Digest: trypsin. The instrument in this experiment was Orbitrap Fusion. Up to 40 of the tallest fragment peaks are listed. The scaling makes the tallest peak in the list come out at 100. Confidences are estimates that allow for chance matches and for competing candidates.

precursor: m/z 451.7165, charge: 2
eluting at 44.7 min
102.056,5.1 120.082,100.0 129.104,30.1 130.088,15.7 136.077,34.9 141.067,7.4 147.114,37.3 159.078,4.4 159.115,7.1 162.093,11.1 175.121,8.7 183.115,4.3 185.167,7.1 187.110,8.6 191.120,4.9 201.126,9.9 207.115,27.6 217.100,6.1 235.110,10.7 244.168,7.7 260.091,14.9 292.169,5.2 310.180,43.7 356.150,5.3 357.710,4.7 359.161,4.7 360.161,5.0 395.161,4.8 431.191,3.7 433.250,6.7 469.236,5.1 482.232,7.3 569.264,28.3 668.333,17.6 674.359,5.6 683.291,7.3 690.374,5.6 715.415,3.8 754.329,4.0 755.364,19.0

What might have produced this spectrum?
* FSVSGDYK (99%)

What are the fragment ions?
  120.082 imm. F
  129.104 y1-H2O
  130.088 y1-NH3
  136.077 imm. Y
  147.114 y1
  159.115 int(SV-CO)
  187.110 int(SV)
  207.115 a2
  217.100 b2-H2O
  235.110 b2
  260.091 int(SGD)
  292.169 y2-H2O
  310.180 y2
  359.161 int(VSGD)
  482.232 y4
  569.264 y5
  668.333 y6
  755.364 y7

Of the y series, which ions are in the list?
y1, y2, y4, y5, y6 and y7.

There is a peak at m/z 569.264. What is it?
Peak at m/z 569.264, assigned y5: the last 5 residues (SGDYK), charge 1+.

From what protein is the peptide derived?
Serpin domain-containing protein (A0A8D0PGG6), residues 359 to 366; the same sequence is also encoded elsewhere (other genes: 23).